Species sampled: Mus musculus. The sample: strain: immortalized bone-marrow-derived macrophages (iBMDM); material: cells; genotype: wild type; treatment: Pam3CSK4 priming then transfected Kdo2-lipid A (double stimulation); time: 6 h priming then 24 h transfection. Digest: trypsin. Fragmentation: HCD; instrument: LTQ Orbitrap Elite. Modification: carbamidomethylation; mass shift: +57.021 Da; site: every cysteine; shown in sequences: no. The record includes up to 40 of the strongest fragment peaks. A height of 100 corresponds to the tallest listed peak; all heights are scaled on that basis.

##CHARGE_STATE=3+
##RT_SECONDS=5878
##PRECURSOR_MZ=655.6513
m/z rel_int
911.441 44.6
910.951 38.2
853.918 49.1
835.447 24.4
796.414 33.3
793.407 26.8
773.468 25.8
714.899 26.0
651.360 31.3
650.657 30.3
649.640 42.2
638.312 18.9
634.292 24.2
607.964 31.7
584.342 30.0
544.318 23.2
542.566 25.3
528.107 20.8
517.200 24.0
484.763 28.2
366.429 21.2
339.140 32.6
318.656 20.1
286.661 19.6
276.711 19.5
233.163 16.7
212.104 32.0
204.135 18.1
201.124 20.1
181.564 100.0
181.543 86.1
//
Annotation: y2+ = 204.135 | y12++ = 714.899 | y13++ = 796.414 | y15++ = 910.951
Candidate: GSNDM[Dioxidation]QYQHVIETLIGK
Match probability: 40%
Neutral mass: 1963.932 Da